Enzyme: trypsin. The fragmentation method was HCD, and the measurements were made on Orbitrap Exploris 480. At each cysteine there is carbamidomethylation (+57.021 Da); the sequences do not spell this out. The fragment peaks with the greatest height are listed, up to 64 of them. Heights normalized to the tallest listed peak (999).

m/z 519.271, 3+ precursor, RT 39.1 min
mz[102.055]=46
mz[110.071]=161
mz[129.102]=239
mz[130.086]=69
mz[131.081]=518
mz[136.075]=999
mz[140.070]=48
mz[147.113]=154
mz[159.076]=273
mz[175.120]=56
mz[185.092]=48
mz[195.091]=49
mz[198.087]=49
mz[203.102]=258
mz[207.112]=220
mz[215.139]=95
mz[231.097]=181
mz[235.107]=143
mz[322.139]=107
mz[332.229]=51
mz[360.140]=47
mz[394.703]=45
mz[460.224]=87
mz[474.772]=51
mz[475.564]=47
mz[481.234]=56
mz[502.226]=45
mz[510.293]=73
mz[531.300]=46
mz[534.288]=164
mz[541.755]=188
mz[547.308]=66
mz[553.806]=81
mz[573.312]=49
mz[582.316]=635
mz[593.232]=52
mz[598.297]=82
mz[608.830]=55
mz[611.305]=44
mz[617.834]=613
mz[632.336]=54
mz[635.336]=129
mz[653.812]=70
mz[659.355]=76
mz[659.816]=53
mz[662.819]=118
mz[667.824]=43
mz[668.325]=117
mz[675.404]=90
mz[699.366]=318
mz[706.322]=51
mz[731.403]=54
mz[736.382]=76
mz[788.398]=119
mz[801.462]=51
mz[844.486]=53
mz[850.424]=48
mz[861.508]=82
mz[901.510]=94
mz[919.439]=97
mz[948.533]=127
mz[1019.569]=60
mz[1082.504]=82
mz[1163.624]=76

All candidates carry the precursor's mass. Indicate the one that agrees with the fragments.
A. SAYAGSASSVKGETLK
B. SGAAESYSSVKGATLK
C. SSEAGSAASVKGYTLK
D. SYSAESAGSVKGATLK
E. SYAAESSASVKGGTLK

Selected: A, SAYAGSASSVKGETLK.

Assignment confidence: 99%
Fragment matches: 102.055 -> imm. E, 129.102 -> y1-H2O, 130.086 -> y1-NH3, 131.081 -> a2, 136.075 -> imm. Y, 147.113 -> y1, 159.076 -> b2, 203.102 -> ET-CO internal, 207.112 -> AY-CO internal, 215.139 -> TL internal, 231.097 -> ET internal, 235.107 -> AY internal, 322.139 -> b3, 474.772 -> y9 2+, 510.293 -> y10 2+, 547.308 -> y5, 553.806 -> y11 2+, 573.312 -> y12-H2O 2+, 582.316 -> y12 2+, 608.830 -> y13-H2O 2+, 617.834 -> y13 2+, 675.404 -> y6, 699.366 -> y14 2+, 861.508 -> y8, 948.533 -> y9, 1019.569 -> y10, 1163.624 -> y12
Apparently also in the isolation window: HGLVSPSSVR (2+), giving 175.120 -> y1, 632.336 -> y6, 731.403 -> y7, 844.486 -> y8, 901.510 -> y9